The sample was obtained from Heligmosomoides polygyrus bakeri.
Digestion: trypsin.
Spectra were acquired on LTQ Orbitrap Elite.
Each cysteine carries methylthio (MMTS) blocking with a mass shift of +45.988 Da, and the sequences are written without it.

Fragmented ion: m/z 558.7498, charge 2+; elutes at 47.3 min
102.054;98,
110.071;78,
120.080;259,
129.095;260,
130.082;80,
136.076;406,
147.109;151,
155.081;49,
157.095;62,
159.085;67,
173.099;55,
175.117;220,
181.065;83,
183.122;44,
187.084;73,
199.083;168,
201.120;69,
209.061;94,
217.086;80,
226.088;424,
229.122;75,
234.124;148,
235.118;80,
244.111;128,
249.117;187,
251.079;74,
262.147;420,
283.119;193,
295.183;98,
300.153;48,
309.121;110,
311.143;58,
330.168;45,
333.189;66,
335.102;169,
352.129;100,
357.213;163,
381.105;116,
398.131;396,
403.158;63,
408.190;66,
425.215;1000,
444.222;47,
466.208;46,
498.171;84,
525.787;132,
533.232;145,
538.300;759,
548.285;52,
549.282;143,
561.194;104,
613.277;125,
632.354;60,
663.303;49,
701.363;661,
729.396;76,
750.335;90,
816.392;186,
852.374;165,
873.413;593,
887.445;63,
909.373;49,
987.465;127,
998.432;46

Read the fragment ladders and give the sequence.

A precursor at m/z 558.7498 with charge 2+ means a neutral mass of 1115.485 Da.

y series, read from the C-terminus, starting from water plus a proton (19.018):
y1 175.117: +156.099 = R
y3 425.215: +250.098 = tentatively S + Y, order unknown
y4 538.300: +113.085 = L/I
y5 701.363: +163.063 = Y
y6 816.392: +115.029 = D
y7 873.413: +57.021 = G
y8 987.465: +114.052 = N
How far from the last y ion to MH+? 129.03 = E

The steps fix ENGDYL[250.098 Da]R, where a mass stands for residues that they leave open. L stands for leucine or isoleucine, which have the same mass.

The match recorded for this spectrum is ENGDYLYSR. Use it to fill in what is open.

Gap 250.098 -> YS (250.095)
Its calculated mass is 1115.488 Da, and the precursor gives 1115.485.

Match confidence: confident, 99%
What each peak is:
m/z 175.12: y1 +R
m/z 425.22: y3 +YS
m/z 538.30: y4 +L
m/z 701.36: y5 +Y
m/z 816.39: y6 +D
m/z 873.41: y7 +G
m/z 987.47: y8 +N
m/z 408.19: y3-17
m/z 398.13: b4-18
m/z 561.19: b5-18
m/z 102.05: a1
m/z 136.08: imm(Y)